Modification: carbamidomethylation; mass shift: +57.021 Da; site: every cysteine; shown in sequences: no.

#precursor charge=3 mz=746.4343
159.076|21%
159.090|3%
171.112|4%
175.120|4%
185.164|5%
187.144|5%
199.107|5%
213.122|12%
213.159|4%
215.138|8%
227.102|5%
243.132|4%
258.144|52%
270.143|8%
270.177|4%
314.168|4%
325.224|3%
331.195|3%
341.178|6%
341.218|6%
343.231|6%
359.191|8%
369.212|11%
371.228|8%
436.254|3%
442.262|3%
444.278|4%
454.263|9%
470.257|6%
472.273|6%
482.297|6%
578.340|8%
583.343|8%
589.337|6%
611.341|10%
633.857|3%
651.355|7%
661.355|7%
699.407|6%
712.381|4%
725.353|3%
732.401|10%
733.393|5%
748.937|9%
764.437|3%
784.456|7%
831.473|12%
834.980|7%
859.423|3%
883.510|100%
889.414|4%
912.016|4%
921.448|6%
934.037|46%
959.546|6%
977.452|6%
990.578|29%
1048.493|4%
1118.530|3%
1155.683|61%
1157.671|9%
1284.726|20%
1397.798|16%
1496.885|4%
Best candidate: TGVITPTAVLEPVKVAGTTVQR, very high, 99%
Modified residues: none
Chemical formula: C99H173N27O31
Calculated mass: 2236.2791 Da
Matched intensity: 81%
Bond coverage: 15 of 21
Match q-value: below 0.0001
Protein match: DNA ligase (ligA, A0ABN3Z7M8)
Position in protein: 330-351
Species: Bacillus atrophaeus
Marked peaks:
mz,ion
175.120,y1
661.355,y6
732.401,y7
831.473,y8
959.546,y9
1155.683,y11
578.340,y11++
1284.726,y12
1397.798,y13
699.407,y13++
1496.885,y14
748.937,y14++
784.456,y15++
834.980,y16++
883.510,y17++
934.037,y18++
990.578,y19++
159.076,b2
258.144,b3
371.228,b4
472.273,b5
633.857,y12-H2O++
454.263,b5-H2O
343.231,a4
444.278,a5
171.112,internal AV
185.164,internal VI-CO
187.144,internal IT-CO
199.107,internal TP
213.159,internal VI
215.138,internal IT
227.102,internal EP
243.132,internal LE
270.143,internal PTA
325.224,internal PVK
359.191,internal GTTV
369.212,internal PTAV
482.297,internal PTAVL
611.341,internal PTAVLE

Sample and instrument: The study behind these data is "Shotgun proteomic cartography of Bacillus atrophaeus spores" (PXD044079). The sample derives from Bacillus atrophaeus ATCC 9372. The sample: strain: ATCC 9372; material: spores; extract: SDS-PAGE single band, trypsin digest. Peptides were produced with trypsin as the protease. Data were collected on Q Exactive HF.